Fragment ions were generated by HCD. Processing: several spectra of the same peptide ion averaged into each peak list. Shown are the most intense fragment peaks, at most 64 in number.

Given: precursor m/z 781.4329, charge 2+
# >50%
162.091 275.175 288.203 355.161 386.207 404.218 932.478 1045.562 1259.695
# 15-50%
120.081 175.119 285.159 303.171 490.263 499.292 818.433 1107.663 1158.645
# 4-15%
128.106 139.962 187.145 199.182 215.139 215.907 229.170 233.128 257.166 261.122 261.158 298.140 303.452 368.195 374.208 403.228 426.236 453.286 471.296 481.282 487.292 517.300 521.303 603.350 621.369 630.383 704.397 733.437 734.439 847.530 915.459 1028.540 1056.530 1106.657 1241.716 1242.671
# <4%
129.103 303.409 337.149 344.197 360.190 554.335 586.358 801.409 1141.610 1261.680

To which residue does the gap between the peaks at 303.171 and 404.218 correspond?
The distance between the peaks is 101.047, which fits the residue mass of threonine (T), 101.048.

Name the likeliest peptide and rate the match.
[+42.0106]-FITIINNTLSDIR
Probability: 0.99

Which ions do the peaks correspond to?
175.119	y1
288.203	y2
403.228	y3
490.263	y4
603.350	y5
704.397	y6
818.433	y7
932.478	y8
1045.562	y9
1158.645	y10
1259.695	y11
303.171	b2
404.218	b3
517.300	b4
630.383	b5
801.409	y7-NH3
915.459	y8-NH3
1028.540	y9-NH3
1242.671	y11-NH3
285.159	b2-H2O
386.207	b3-H2O
499.292	b4-H2O
162.091	a1
275.175	a2
187.145	internal-IT-CO
215.139	internal-IT
120.081	imm F